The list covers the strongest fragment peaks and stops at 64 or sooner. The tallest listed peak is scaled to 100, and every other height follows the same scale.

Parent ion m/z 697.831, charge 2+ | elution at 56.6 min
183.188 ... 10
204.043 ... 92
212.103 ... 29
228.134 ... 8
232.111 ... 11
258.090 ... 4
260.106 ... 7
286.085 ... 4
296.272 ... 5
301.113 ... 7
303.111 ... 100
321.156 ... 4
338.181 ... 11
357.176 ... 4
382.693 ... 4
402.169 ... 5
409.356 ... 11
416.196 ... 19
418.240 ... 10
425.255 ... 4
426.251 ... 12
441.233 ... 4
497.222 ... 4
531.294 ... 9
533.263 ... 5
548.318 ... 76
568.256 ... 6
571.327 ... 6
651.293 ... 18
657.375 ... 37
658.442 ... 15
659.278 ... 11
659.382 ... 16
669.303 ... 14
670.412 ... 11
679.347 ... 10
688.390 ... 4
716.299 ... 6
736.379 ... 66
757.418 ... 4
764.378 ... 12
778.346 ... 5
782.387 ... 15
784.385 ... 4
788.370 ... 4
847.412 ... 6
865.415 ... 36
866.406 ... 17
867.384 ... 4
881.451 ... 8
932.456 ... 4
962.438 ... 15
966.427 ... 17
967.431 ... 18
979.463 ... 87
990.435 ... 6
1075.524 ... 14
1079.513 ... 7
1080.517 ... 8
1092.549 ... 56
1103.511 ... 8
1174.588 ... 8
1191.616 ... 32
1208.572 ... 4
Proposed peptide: [Carbamyl]-C[Carbamidomethyl]VLNEGMPIYR, very strong
Modified residues: carbamylation on the N-terminus and carbamidomethylation on C1 | Molecular formula: C59H95N17O18S2 | Calculated monoisotopic mass: 1393.6482 Da | Residues the ladder does not order: P8-I9, Y10-R11
Annotation: 204.043: b1, 228.134: int. LN, 301.113: int. NEG, 303.111: b2, 321.156: y2-NH3, 338.181: y2, 357.176: int. LNE, 416.196: b3, 531.294: y4-NH3, 548.318: y4, 659.278: b5, 716.299: b6, 736.379: y6, 847.412: y7-H2O, 865.415: y7, 962.438: y8-NH3, 979.463: y8, 1075.524: y9-NH3, 1092.549: y9, 1174.588: y10-NH3, 1191.616: y10

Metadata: Taxon: Homo sapiens. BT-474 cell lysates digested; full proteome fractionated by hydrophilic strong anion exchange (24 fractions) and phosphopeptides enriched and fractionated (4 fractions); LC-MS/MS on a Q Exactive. enzyme=trypsin. Ions fragmented via HCD.